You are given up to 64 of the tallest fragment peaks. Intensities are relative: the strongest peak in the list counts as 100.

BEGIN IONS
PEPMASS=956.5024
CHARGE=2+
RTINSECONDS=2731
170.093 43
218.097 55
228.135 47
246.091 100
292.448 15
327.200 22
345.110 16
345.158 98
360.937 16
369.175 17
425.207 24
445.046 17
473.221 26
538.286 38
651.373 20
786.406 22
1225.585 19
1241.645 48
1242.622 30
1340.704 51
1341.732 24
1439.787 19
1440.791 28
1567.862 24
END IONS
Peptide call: NMVQVVNTFDIILYDK, 0.99
Formula: C87H138N20O26S; Calculated monoisotopic mass: 1910.9812 Da; Matched intensity: 70%; Backbone bonds with an ion: 8 of 15; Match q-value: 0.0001; Observed mass: 1910.990 Da
Assigned peaks:
218.10  a2
228.14  VQ internal
246.09  b2
345.16  b3
425.21  y3
473.22  b4
538.29  y4
651.37  y5
1241.65  y10
1340.70  y11
1439.79  y12
1440.79  y12 M+1
1567.86  y13

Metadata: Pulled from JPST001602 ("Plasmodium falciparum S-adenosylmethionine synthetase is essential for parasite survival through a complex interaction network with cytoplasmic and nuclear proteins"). The sample: organism: Plasmodium falciparum; strain: NF54; extract: streptavidin pull-down of biotinylated proteins; method: nanoLC-MS/MS Orbitrap Exploris 480 DDA positive mode. The enzyme used for digestion was trypsin. Method used for fragmentation: HCD.